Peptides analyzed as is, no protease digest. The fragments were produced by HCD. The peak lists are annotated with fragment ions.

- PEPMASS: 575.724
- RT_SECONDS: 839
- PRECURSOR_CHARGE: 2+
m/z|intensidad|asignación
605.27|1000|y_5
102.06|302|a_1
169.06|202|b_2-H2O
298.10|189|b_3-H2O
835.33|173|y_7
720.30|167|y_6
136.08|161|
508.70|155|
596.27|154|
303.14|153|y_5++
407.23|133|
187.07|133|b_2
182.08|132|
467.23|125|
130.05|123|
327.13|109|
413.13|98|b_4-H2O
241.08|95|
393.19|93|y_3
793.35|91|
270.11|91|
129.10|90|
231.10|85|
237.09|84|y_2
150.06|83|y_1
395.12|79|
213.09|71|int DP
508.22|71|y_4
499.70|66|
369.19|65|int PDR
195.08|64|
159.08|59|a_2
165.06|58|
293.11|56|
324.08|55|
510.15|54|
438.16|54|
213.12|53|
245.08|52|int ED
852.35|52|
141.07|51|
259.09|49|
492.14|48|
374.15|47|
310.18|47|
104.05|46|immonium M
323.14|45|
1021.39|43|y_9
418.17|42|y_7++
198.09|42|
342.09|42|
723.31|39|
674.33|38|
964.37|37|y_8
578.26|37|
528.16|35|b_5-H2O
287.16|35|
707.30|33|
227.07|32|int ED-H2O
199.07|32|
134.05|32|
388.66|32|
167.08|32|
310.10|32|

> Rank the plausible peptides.
EGEDDPDRSM, probability 0.99

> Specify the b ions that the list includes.
b2.